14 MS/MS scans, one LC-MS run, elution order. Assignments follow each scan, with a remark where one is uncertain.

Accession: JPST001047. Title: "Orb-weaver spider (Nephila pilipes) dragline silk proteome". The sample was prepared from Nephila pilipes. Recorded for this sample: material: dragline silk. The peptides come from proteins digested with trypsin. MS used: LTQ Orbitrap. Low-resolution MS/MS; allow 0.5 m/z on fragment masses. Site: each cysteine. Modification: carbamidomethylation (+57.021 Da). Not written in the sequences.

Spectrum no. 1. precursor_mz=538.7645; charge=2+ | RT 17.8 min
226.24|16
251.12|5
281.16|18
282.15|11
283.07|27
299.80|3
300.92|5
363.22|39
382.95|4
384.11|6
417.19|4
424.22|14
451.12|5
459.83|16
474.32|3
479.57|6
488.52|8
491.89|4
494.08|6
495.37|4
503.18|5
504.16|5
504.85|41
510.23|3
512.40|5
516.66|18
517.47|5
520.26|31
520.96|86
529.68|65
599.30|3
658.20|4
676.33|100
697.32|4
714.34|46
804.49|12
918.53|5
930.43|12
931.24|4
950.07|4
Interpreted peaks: 363.22 is y3 +SEK, 676.33 is y6 +PTD, 804.49 is y7 +K, 918.53 is y8 +N, 459.83 is y8^2+, 599.30 is b6, 714.34 is b7 +D, 930.43 is b9 +SE, 281.16 is y5-18^2+, 384.11 is b4-17, 697.32 is b7-17, 529.68 is precursor-18^2+, 931.24 is b9 iso1
Call: TGNKPTDSEK, probability 95%
Modified residues: none | Species: Nephila pilipes

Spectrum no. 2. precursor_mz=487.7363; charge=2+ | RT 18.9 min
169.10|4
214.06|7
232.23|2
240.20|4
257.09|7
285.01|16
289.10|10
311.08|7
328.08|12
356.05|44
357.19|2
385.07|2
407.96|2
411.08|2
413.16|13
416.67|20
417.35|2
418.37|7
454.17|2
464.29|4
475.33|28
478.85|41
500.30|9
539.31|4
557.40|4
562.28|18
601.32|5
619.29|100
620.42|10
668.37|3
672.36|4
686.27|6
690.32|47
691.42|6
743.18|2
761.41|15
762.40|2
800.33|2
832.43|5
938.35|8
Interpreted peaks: 289.10 is y2 +NR, 418.37 is y3 +E, 832.43 is y6 +REE, 416.67 is y6^2+, 557.40 is b5, 686.27 is b6 +E, 800.33 is b7 +N, 539.31 is b5-18, 668.37 is b6-18, 478.85 is precursor-18^2+
Call: AAREEENR, probability 60%

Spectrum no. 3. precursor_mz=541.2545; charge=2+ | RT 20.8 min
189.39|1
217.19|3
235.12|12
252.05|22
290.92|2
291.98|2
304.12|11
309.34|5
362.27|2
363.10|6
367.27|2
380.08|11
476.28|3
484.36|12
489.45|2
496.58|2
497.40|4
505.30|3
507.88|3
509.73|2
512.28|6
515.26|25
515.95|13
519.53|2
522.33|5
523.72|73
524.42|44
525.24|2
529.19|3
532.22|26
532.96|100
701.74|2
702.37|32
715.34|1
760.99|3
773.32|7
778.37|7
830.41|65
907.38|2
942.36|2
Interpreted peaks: 304.12 is y2 +ER, 702.37 is y6, 773.32 is y7 +A, 830.41 is y8 +G, 484.36 is y9^2+ +H, 252.05 is b2 +NH, 380.08 is b4 +GA, 778.37 is b8, 907.38 is b9 +E, 235.12 is b2-17, 363.10 is b4-17, 532.22 is precursor-18^2+
Call: NHGAPTAEER, probability 99%
Modified residues: none | Species: Nephila pilipes

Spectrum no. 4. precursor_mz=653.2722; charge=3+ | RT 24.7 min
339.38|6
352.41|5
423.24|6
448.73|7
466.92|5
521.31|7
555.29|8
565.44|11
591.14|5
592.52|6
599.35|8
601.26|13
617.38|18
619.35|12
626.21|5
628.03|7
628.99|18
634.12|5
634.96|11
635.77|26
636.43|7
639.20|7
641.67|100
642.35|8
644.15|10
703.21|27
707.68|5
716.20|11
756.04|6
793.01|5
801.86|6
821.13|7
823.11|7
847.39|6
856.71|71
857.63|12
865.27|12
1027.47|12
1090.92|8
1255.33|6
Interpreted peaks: 703.21 is y6, 352.41 is y6^2+, 466.92 is y8^2+ +QT, 601.26 is y11^2+ +GPD, 716.20 is y13^2+ +DD, 865.27 is y16^2+ +PNS, 642.35 is b6, 1255.33 is b12, 423.24 is b4-17, 619.35 is b12-18^2+, 856.71 is y16-18^2+ or y16-17^2+
Call: NNPNSDDGPDQTPNESEK, probability 90%
Modified residues: none | Species: Nephila pilipes

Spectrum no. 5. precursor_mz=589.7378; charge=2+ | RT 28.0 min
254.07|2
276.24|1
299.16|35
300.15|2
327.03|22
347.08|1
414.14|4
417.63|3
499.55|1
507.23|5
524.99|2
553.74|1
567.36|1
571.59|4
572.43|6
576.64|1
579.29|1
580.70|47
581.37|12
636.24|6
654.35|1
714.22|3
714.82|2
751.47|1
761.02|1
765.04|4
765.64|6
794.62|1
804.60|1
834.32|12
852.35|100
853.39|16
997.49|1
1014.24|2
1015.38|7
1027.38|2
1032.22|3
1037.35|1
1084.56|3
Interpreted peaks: no ion series assigned
Call: no peptide assigned

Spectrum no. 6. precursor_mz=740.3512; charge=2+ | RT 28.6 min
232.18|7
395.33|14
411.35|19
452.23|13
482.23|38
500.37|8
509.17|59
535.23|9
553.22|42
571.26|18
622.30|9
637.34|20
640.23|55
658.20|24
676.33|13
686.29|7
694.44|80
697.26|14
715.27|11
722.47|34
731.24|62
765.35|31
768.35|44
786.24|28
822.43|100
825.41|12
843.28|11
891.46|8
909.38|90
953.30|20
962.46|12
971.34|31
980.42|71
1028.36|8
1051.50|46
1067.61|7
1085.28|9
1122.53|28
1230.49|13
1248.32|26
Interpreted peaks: 232.18 is y2 +GR, 395.33 is y3 +Y, 452.23 is y4 +G, 509.17 is y5 +G, 637.34 is y6 +Q, 694.44 is y7 +G, 765.35 is y8 +A, 822.43 is y9 +G, 909.38 is y10 +S, 980.42 is y11 +A, 1051.50 is y12 +A, 1122.53 is y13 +A, 500.37 is b7, 571.26 is b8 +A, 658.20 is b9 +S, 715.27 is b10 +G, 786.24 is b11 +A, 843.28 is b12 +G, 971.34 is b13 +Q, 1028.36 is b14 +G, 1085.28 is b15 +G, 1248.32 is b16 +Y, 891.46 is y10-18, 962.46 is y11-18, 411.35 is b6-18, 482.23 is b7-18, 553.22 is b8-18, 640.23 is b9-18, 697.26 is b10-18, 768.35 is b11-18, 825.41 is b12-18, 953.30 is b13-18, 1067.61 is b15-18, 1230.49 is b16-18, 676.33 is y7-18 or y16^2+, 731.24 is precursor-18^2+
Call: GAGTAAAASGAGQGGYGR, probability 99%
Modified residues: none | Species: Nephila pilipes

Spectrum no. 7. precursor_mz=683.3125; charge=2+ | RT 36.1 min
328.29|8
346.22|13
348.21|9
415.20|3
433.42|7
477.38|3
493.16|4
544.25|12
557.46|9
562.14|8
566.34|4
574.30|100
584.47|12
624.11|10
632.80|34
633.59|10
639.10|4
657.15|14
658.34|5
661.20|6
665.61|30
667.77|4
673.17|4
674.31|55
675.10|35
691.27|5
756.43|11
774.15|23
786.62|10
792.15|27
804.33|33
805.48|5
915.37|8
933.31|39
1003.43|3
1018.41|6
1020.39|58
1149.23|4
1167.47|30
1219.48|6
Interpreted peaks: 348.21 is y3 +NSK, 477.38 is y4 +E, 574.30 is y5 +P, 804.33 is y7 +ET, 933.31 is y8 +E, 1020.39 is y9 +S, 1167.47 is y10 +F, 584.47 is y10^2+, 632.80 is y11^2+ +P, 346.22 is b3 +TPF, 562.14 is b5 +SE, 691.27 is b6 +E, 792.15 is b7 +T, 1018.41 is b9 +PE, 1219.48 is b11 +NS, 657.15 is y6-18, 915.37 is y8-18, 1003.43 is y9-17, 328.29 is b3-18, 415.20 is b4-18, 544.25 is b5-18, 673.17 is b6-18, 774.15 is b7-18, 674.31 is precursor-18^2+, 805.48 is y7 iso1
Call: TPFSEETPENSK, probability 99%
Modified residues: none | Species: Nephila pilipes

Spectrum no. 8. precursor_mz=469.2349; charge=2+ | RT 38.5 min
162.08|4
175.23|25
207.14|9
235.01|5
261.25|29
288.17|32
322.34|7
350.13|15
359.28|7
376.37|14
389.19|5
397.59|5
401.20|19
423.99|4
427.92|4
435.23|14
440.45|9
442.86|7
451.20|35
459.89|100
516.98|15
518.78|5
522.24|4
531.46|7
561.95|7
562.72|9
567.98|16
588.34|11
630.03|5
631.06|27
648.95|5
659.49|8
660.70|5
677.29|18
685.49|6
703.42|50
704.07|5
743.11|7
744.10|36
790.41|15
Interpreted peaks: 261.25 is y2 +NK, 376.37 is y3 +D, 588.34 is y5 +LV, 703.42 is y6 +D, 790.41 is y7 +S, 235.01 is b2 +FS, 350.13 is b3 +D, 677.29 is b6 +LVD, 359.28 is y3-17, 685.49 is y6-18, 207.14 is a2, 435.23 is a4, 459.89 is precursor-18^2+
Call: FSDLVDNK, probability 95%
Modified residues: none | Species: Nephila pilipes

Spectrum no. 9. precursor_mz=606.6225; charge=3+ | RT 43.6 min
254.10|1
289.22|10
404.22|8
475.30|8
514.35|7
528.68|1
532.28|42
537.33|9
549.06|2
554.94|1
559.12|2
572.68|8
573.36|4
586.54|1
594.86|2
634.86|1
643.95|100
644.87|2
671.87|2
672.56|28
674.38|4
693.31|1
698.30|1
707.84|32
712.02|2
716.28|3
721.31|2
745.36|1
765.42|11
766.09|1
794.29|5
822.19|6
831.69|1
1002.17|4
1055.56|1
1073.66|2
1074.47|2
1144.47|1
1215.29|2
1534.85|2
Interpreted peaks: 289.22 is y3 +GGR, 404.22 is y4 +D, 475.30 is y5 +A, 532.28 is y6 +G, 674.38 is y8 +AA, 745.36 is y9 +A, 716.28 is b9, 1073.66 is b14, 537.33 is b14^2+, 1144.47 is b15 +A, 572.68 is b15^2+, 643.95 is b17^2+ +AA, 672.56 is b18^2+ +G, 707.84 is b19^2+ +A, 765.42 is b20^2+ +D, 794.29 is b21^2+ +G, 514.35 is y6-18
Call: GIGYGPGGGSGAAAAAAGADGGR, probability 90%
Modified residues: none | Species: Nephila pilipes

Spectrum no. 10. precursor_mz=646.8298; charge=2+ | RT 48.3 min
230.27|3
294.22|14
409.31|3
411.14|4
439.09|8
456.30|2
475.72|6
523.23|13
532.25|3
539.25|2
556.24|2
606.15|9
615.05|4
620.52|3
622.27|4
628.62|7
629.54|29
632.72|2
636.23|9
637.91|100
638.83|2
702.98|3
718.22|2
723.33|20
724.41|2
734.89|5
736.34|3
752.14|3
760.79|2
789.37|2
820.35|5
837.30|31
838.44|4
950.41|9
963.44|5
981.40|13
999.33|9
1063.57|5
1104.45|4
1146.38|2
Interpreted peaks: 294.22 is y2 +M[Oxidation]K, 409.31 is y3 +D, 523.23 is y4 +N, 636.23 is y5 +I, 723.33 is y6 +S, 837.30 is y7 +N, 950.41 is y8 +I, 475.72 is y8^2+, 1063.57 is y9 +L, 532.25 is y9^2+, 230.27 is b2 +QT, 456.30 is b4 +LI, 999.33 is b9, 820.35 is y7-17, 439.09 is b4-17, 981.40 is b9-18, 637.91 is precursor-18^2+, 724.41 is y6 iso1, 838.44 is y7 iso1
Call: QTLINSINDM[Oxidation]K, probability 99%
Modified residues: oxidation on M10 | Species: Nephila pilipes

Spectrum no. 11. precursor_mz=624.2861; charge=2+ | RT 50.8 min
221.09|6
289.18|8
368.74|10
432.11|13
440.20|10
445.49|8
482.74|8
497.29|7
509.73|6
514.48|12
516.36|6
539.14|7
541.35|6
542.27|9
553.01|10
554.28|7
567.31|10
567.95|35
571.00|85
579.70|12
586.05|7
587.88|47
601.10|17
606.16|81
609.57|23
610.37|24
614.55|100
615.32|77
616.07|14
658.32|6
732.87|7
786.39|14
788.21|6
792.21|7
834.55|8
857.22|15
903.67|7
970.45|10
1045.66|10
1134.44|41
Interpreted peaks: no ion series assigned
Call: no peptide assigned

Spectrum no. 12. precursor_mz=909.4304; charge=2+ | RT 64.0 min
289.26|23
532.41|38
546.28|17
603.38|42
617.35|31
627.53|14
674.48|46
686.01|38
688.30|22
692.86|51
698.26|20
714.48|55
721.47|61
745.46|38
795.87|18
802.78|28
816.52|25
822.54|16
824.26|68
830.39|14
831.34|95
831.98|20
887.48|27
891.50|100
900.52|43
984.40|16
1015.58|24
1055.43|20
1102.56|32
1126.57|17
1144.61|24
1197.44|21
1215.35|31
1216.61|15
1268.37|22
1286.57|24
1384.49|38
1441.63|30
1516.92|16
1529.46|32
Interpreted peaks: 289.26 is y3 +GGR, 532.41 is y6 +GAD, 603.38 is y7 +A, 674.48 is y8 +A, 745.46 is y9 +A, 816.52 is y10 +A, 887.48 is y11 +A, 1015.58 is y13 +GA, 1102.56 is y14 +S, 1216.61 is y16 +GG, 686.01 is y18^2+ +PG, 714.48 is y19^2+ +G, 795.87 is y20^2+ +Y, 824.26 is y21^2+ +G, 1144.61 is b15, 1286.57 is b17 +AA, 698.26 is b9-18, 984.40 is b13-18, 1055.43 is b14-18, 1126.57 is b15-18, 688.30 is a9, 900.52 is precursor-18^2+
Call: GIGYGPGGGSGAAAAAAGADGGR, probability 99%
Modified residues: none | Species: Nephila pilipes

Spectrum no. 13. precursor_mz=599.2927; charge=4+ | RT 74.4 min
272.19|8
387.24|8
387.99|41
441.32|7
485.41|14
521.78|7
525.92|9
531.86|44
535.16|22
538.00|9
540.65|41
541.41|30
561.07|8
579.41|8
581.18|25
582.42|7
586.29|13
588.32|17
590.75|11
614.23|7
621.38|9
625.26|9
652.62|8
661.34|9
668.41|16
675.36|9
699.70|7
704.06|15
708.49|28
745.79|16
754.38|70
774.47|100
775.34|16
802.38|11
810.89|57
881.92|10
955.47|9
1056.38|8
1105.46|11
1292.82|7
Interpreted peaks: 272.19 is y2 +PR, 485.41 is y4 +NV, 614.23 is y5 +E, 774.47 is y6 +C, 387.99 is y6^2+, 1292.82 is b14, 704.06 is b15^2+ +N, 754.38 is b16^2+ +T, 810.89 is b17^2+ +I, 955.47 is b19^2+ +CE, 675.36 is y12-18^2+, 441.32 is b10-18^2+, 881.92 is b18-18^2+, 745.79 is b16-18^2+ or b16-17^2+, 802.38 is b17-17^2+ or b17-18^2+, 775.34 is y6 iso1
Call: SKPAATGGNDQPAPNTICENVPR, probability 90%
Modified residues: only the fixed ones | Species: Nephila pilipes

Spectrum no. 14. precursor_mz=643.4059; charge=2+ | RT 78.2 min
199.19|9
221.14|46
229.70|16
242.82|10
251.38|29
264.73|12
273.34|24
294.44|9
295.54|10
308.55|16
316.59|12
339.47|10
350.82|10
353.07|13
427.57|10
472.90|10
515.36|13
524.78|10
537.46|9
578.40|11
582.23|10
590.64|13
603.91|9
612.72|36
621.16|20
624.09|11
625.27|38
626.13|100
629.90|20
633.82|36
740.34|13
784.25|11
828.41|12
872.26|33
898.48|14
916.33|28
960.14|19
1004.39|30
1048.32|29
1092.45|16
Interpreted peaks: no ion series assigned
Call: none found